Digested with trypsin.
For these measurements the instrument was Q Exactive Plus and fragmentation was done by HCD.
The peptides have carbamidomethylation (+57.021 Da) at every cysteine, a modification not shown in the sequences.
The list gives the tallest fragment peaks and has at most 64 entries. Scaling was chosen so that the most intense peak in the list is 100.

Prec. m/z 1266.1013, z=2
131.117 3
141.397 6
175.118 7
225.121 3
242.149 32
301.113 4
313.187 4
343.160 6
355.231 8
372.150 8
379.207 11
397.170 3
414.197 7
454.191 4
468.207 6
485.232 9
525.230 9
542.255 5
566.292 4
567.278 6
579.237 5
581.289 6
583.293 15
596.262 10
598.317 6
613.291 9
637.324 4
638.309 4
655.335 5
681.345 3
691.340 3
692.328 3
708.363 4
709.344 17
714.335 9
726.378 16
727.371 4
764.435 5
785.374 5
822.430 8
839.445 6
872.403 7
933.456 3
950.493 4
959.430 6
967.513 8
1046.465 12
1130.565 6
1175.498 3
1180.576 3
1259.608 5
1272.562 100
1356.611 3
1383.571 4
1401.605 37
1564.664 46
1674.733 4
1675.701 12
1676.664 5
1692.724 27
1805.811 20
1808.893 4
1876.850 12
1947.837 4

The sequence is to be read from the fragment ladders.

The neutral mass of the precursor (m/z 1266.1013, 2+) is 2530.188 Da.

y series from the C-terminal end, starting value H2O + H+ (19.018):
y1 175.118: +156.100 = R
y3 379.207: +204.089 = possibly F + G (order not shown)
y5 583.293: +204.086 = possibly F + G (order not shown)
y6 714.335: +131.042 = M
y7 785.374: +71.039 = A
y8 872.403: +87.029 = S
y9 959.430: +87.027 = S
y10 1046.465: +87.035 = S
y11 1175.498: +129.033 = E
y12 1272.562: +97.064 = P
y13 1401.605: +129.043 = E
y14 1564.664: +163.059 = Y
y15 1692.724: +128.060 = Q
y16 1805.811: +113.087 = L/I
y17 1876.850: +71.039 = A
Step from the last y ion to MH+: 654.35 = residues left unassigned

b series read N-terminus first; origin at a proton (1.007):
b2 242.149: +241.142 = possibly L/I + Q (order not shown)
b3 355.231: +113.082 = L/I
b? 655.335: +300.104 = possibly H + Y, or N + W (order not shown)
b? 726.378: +71.043 = A
b? 839.445: +113.067 = L/I
b? 967.513: +128.068 = Q
b? 1130.565: +163.052 = Y
b? 1259.608: +129.043 = E

The steps fix <gap 241.142>L<gap 300.104>ALQYEPESSSAM<gap 204.086><gap 204.089>R, where a mass stands for residues that they leave open. L stands for leucine or isoleucine, which have the same mass.

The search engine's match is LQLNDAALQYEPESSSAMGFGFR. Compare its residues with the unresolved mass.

241.142 = LQ (calculated 241.143)
300.104 = NDA (calculated 300.107)
204.086 = GF (calculated 204.090)
204.089 = GF (calculated 204.090)
Calculated mass 2530.180 Da; observed 2530.188 Da.

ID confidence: 0.99
Fragment matches: y1 = 175.12, b2-NH3 = 225.12, b2 = 242.15, internal NDA = 301.11, internal ALQ = 313.19, internal LND = 343.16, b3 = 355.23, internal NDAA = 372.15, y3 = 379.21, internal LNDA = 414.20, b5-H2O = 566.29, b5-NH3 = 567.28, y5 = 583.29, b6-H2O = 637.32, b6-NH3 = 638.31, b6 = 655.34, b7-H2O = 708.36, b7-NH3 = 709.34, y6 = 714.34, b7 = 726.38, y7 = 785.37, b8-NH3 = 822.43, b8 = 839.45, y8 = 872.40, b9-NH3 = 950.49, y9 = 959.43, b9 = 967.51, y10 = 1046.47, b10 = 1130.57, y11 = 1175.50, b11 = 1259.61, y12 = 1272.56, y13-H2O = 1383.57, y13 = 1401.61, y14 = 1564.66, y15-H2O = 1674.73, y15-NH3 = 1675.70, y15 = 1692.72, y16 = 1805.81, y17 = 1876.85